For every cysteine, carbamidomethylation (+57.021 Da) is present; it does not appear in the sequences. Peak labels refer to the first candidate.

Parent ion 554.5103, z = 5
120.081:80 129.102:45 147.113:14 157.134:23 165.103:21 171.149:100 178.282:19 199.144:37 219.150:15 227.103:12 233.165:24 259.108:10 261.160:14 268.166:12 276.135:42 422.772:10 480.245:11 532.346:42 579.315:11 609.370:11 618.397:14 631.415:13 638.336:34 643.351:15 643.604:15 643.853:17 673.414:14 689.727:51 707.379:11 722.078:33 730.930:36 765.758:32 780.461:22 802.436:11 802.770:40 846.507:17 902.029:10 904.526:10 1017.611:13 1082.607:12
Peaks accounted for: immonium F 120.08 | y1-H2O+ 129.10 | y1+ 147.11 | a2+ 171.15 | b2+ 199.14 | FQ internal 276.14 | y5+ 532.35 | y6+ 631.42 | y12++ 673.41 | y18+++ 689.73 | y19+++ 722.08 | y13++ 730.93 | y20+++ 765.76 | y14++ 780.46 | y8+ 904.53 | y9+ 1017.61 | y19++ 1082.61
ID: VVFQMPHQEIVDSLKLCLVGSLKK - secure, 99%
Modifications: only the fixed ones | Molecular formula: C125H210N32O34S2 | Error: +0.8 ppm | Intensity explained: 61% | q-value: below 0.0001 | Protein match: Piwi-like protein 2 (Piwil2, Q8CDG1) | Protein positions: 773-796 | Observed mass: 2767.515 Da

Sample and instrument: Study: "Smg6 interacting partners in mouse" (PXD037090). Species sampled: Mus musculus. The proteins underwent trypsin digestion. Instrument = LTQ Orbitrap Elite; fragmentation = HCD.